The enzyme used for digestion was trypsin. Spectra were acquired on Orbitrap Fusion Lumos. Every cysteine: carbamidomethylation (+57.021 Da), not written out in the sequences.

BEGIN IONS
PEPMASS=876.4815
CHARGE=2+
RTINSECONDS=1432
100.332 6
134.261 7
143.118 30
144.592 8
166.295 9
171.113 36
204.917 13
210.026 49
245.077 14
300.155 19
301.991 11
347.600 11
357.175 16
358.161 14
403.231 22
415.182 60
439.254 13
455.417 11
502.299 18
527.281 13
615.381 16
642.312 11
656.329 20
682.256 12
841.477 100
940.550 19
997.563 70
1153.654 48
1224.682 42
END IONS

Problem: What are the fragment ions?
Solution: 403.231: y4, 502.299: y5, 615.381: y6, 841.477: y8, 940.550: y9, 997.563: y10, 1153.654: y12, 1224.682: y13, 171.113: b2, 300.155: b3, 415.182: b4, 656.329: b7, 143.118: a2, 245.077: ED internal, 357.175: DIAG internal, 358.161: EDI internal, 439.254: VPEL internal

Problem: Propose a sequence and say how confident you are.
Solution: AVEDIAGVGVPELVNAAK
ID confidence: 0.99
Other candidates: -

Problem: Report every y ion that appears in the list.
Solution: y4, y5, y6, y8, y9, y10, y12 and y13.

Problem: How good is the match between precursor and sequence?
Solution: From the calculated m/z, 876.4805, an error of +1.1 ppm follows.

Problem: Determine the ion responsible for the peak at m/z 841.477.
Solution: What appears at m/z 841.477 is y8, namely the last 8 residues (PELVNAAK), charge 1+.

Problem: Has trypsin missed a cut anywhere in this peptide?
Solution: Missed cleavages: none.